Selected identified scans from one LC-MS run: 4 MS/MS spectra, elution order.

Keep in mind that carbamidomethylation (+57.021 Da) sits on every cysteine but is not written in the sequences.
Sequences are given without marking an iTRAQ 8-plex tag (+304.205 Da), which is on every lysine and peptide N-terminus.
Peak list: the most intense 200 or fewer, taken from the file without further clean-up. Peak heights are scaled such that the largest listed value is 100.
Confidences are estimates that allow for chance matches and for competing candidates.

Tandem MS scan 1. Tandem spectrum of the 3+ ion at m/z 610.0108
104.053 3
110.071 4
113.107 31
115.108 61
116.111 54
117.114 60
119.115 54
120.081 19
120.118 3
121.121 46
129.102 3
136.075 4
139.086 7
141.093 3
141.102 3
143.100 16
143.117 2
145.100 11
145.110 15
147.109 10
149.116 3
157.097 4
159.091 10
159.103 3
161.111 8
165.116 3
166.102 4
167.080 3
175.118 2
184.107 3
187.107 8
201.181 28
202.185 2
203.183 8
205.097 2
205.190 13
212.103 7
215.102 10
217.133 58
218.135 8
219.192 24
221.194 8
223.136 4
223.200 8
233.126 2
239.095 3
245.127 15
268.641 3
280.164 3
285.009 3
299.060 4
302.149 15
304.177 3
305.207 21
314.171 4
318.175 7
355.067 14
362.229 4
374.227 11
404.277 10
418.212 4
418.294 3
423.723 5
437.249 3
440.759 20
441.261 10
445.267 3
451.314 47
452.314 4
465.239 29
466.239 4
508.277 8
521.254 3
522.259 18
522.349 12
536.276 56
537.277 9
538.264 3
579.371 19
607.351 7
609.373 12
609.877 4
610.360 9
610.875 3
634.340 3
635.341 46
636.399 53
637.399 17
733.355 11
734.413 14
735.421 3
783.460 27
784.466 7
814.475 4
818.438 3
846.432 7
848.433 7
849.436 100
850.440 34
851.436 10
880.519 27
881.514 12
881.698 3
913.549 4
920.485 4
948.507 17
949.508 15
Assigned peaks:
  451.31 y1 +K
  522.35 y2 +A
  579.37 y3 +G
  636.40 y4 +G
  783.46 y5 +F
  880.52 y6 +P
  440.76 y6²⁺
  465.24 b1 +C
  536.28 b2 +A
  635.34 b3 +V
  734.41 b4 +V
  849.44 b5 +D
  948.51 b6 +V
  437.25 a1
  508.28 a2
  607.35 a3
  187.11 VD-CO internal
  205.10 FG internal
  215.10 VD internal
  217.13 PF-CO internal
  245.13 PF internal
  302.15 PFG internal
  314.17 VVD internal
  305.21 whole tag
  113.11 reporter
  115.11 reporter
  116.11 reporter
  117.11 reporter
  119.12 reporter
  120.12 reporter
  121.12 reporter
  218.14 PF-CO internal+i
  441.26 y6²⁺+i
  452.31 y1+i
  466.24 b1+i
  537.28 b2+i
  637.40 y4+i
  735.42 b4+i
  784.47 y5+i
  850.44 b5+i
  851.44 b5+2i
  949.51 b6+i
Proposed peptides:
1. CAVVDVPFGGAK	99%
Theoretical neutral mass: 1827.0174 Da
Explained intensity: 71%
Backbone bonds with an ion: 11 of 11

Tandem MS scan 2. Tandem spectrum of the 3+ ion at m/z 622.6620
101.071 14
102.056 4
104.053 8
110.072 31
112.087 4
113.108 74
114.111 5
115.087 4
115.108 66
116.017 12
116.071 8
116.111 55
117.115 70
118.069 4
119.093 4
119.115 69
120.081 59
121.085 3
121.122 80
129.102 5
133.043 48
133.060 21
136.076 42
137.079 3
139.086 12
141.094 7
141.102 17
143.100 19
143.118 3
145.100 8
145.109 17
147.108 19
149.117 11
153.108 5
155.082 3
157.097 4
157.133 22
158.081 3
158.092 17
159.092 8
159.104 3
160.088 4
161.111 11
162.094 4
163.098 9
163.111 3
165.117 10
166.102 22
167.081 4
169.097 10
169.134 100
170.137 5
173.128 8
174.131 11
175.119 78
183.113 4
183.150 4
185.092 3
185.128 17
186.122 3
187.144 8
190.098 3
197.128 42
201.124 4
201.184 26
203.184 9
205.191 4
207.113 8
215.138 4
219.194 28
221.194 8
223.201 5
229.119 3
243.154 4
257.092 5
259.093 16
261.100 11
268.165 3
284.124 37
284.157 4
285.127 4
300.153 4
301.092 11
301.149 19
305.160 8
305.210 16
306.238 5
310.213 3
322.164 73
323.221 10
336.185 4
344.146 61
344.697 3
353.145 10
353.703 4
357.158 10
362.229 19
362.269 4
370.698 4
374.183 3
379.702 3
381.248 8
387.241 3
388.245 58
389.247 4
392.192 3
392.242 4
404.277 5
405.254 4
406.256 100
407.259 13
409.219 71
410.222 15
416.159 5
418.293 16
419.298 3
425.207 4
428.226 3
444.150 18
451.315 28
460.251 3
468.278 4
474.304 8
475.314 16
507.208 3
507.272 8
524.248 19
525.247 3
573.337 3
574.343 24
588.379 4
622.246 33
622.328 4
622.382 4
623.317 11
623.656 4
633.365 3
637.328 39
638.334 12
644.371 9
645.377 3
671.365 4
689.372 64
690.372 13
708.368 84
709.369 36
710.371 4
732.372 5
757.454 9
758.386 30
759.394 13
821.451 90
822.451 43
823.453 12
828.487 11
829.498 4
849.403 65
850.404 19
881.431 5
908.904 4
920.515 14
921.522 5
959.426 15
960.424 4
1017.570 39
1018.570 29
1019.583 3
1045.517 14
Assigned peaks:
  175.12 y1 +R
  409.22 y3 +SF
  524.25 y4 +D
  637.33 y5 +I
  708.37 y6 +A
  821.45 y7 +I
  920.52 y8 +V
  1017.57 y9 +P
  406.26 b1 +T
  574.34 b3 +PA
  689.37 b4 +D
  849.40 b5 +C
  1045.52 b7 +PV
  158.09 y1-NH3
  305.16 y2-NH3
  392.19 y3-NH3
  671.37 b4-H2O
  475.31 a2
  284.12 PAD internal
  300.15 AID internal
  310.21 PVI internal
  357.16 CPV internal
  381.25 PVIA internal
  444.15 PADC internal
  112.09 immonium R-NH3
  133.04 immonium C(cam)
  305.21 whole tag
  113.11 reporter
  114.11 reporter
  115.11 reporter
  116.11 reporter
  117.12 reporter
  119.12 reporter
  121.12 reporter
  285.13 PAD internal+i
  407.26 b1+i
  410.22 y3+i
  525.25 y4+i
  638.33 y5+i
  690.37 b4+i
  709.37 y6+i
  710.37 y6+2i
  822.45 y7+i
  823.45 y7+2i
  850.40 b5+i
  921.52 y8+i
  1018.57 y9+i
  1019.58 y9+2i
Proposed peptides:
1. TPADCPVIAIDSFR	99%
Theoretical neutral mass: 1864.9660 Da
Explained intensity: 52%
Backbone bonds with an ion: 11 of 13

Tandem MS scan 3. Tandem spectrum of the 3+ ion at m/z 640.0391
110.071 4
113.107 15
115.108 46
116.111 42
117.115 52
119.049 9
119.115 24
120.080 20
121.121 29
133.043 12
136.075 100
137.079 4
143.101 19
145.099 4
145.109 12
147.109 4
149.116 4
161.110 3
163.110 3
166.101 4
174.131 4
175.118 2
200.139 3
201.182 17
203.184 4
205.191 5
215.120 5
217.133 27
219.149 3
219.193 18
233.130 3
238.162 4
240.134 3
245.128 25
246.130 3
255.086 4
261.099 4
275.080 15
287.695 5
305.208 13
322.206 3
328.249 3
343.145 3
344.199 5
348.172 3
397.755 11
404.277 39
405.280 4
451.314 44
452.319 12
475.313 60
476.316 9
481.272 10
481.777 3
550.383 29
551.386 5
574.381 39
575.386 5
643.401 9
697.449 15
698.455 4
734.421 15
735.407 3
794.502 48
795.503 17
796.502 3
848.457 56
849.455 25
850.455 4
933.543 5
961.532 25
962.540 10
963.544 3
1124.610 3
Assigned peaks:
  451.31 y1 +K
  550.38 y2 +V
  697.45 y3 +F
  794.50 y4 +P
  397.76 y4²⁺
  404.28 b1 +V
  574.38 b3 +VA
  848.46 b5 +CN
  961.53 b6 +L
  1124.61 b7 +Y
  933.54 a6
  217.13 PF-CO internal
  245.13 PF internal
  275.08 CN internal
  133.04 immonium C(cam)
  136.08 immonium Y
  305.21 whole tag
  113.11 reporter
  115.11 reporter
  116.11 reporter
  117.12 reporter
  119.12 reporter
  121.12 reporter
  137.08 immonium Y+i
  246.13 PF internal+i
  405.28 b1+i
  452.32 y1+i
  551.39 y2+i
  575.39 b3+i
  698.46 y3+i
  795.50 y4+i
  796.50 y4+2i
  849.46 b5+i
  850.46 b5+2i
  962.54 b6+i
  963.54 b6+2i
Proposed peptides:
1. VVACNLYPFVK	90%
2. VAVCNLYPFVK	5%
The order of two neighbouring residues is in doubt.
Theoretical neutral mass: 1917.1007 Da
Explained intensity: 73%
Backbone bonds with an ion: 8 of 10

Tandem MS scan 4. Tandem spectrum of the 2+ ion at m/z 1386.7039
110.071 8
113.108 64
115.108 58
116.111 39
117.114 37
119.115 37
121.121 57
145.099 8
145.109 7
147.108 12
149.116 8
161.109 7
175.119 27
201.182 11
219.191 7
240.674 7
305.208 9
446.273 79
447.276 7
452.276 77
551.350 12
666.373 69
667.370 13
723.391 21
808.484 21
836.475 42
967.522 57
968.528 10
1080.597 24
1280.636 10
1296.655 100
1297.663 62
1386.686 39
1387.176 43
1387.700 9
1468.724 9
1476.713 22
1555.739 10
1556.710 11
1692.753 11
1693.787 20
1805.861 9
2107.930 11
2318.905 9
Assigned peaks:
  175.12 y1 +R
  446.27 y4 +TAV
  1296.66 y11
  1468.72 y13 +GD
  1555.74 y14 +S
  1805.86 y16 +IH
  452.28 b1 +F
  551.35 b2 +V
  666.37 b3 +D
  723.39 b4 +G
  836.48 b5 +L
  967.52 b6 +M
  1080.60 b7 +I
  808.48 a5
  110.07 immonium H
  113.11 reporter
  115.11 reporter
  116.11 reporter
  117.11 reporter
  119.12 reporter
  121.12 reporter
  447.28 y4+i
  667.37 b3+i
  968.53 b6+i
  1297.66 y11+i
Proposed peptides:
1. FVDGLMIHSGDPVNYYVDTAVR	99%
Theoretical neutral mass: 2771.3896 Da
Explained intensity: 78%
Backbone bonds with an ion: 12 of 21

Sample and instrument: For digestion, trypsin was used. The instrument used was Q Exactive.